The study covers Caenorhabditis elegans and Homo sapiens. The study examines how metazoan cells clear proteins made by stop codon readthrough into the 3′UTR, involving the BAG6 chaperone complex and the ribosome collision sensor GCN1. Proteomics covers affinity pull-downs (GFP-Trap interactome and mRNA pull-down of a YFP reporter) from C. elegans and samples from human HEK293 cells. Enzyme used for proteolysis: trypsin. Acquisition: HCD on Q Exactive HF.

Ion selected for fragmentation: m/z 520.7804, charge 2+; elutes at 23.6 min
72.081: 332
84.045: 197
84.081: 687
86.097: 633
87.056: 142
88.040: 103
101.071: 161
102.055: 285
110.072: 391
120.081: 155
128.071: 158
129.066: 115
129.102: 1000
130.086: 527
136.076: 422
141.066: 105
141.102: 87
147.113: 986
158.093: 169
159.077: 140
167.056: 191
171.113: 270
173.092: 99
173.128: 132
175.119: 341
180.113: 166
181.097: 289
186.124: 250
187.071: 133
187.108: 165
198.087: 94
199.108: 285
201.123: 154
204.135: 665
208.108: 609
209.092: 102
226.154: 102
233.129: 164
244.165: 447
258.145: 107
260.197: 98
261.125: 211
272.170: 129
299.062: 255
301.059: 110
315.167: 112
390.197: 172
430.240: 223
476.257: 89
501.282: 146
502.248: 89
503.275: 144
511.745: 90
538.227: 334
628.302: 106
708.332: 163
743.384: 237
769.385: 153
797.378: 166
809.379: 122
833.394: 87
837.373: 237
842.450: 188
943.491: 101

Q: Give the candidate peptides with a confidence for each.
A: PTVNQAPTGR
Certainty: 98%

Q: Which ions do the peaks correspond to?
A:
- 175.119: y1
- 430.240: y4
- 501.282: y5
- 315.167: y6++
- 743.384: y7
- 842.450: y8
- 943.491: y9
- 199.108: b2
- 158.093: y1-NH3
- 181.097: b2-H2O
- 171.113: a2
- 72.081: V immonium
- 84.045: Q-NH3 immonium
- 87.056: N immonium
- 101.071: Q immonium

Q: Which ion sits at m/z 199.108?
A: The ion at m/z 199.108 is b2, corresponding to the first 2 residues (PT), charge 1+.

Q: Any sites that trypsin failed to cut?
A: Zero missed sites.

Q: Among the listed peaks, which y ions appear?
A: y1, y4, y5, y6, y7, y8 and y9.

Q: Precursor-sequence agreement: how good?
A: Computed m/z 520.7778, giving +5.0 ppm error.